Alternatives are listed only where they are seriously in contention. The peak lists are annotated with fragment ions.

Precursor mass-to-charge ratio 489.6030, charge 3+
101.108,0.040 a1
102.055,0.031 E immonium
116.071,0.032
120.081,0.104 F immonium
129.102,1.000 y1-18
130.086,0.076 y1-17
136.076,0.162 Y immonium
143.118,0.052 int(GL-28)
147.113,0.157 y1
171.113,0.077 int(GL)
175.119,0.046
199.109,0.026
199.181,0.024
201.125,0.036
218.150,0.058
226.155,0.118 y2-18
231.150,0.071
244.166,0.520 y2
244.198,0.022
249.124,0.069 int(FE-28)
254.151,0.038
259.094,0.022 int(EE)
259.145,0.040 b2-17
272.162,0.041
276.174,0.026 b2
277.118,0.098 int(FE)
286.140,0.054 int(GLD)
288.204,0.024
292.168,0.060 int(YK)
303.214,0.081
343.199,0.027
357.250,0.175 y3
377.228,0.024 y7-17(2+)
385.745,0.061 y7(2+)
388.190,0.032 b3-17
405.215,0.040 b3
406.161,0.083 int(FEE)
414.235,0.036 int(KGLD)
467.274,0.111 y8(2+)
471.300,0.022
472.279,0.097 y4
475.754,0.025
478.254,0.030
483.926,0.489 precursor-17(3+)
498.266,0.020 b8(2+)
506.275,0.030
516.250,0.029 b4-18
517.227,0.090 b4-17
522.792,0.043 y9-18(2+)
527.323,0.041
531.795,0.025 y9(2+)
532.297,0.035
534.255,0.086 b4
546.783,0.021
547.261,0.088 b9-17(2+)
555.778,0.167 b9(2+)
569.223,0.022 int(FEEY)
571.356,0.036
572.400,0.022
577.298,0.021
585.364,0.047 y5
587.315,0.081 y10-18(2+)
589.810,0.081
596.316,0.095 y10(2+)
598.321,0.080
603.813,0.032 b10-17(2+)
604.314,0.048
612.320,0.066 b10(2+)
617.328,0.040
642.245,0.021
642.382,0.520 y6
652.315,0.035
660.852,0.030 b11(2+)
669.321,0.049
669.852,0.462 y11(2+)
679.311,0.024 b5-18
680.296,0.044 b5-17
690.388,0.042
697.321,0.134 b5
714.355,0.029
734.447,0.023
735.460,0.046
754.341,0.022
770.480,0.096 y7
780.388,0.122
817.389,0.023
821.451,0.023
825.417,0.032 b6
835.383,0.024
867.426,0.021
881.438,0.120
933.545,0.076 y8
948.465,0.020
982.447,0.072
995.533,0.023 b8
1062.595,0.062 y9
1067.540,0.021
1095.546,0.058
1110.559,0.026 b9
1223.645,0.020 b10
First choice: KFEEYKGLDLPK (0.99)
Modified residues: none; Molecular formula: C69H107N15O20; Theoretical neutral mass: 1465.7817 Da; Bonds covered: 11 of 11; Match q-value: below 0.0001; From protein: Isoleucine--tRNA ligase (ileS, F0REU4); Position in protein: 2-13; Order not shown by the fragments: none

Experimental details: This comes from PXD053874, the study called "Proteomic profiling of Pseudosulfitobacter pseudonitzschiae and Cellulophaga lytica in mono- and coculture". The study covers Cellulophaga lytica and Pseudosulfitobacter pseudonitzschiae. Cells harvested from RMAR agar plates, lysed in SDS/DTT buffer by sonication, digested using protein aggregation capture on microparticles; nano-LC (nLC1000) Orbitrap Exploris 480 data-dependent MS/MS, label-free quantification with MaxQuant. Digestion was done with trypsin. Mass spectrometer Orbitrap Exploris 480, fragmentation HCD.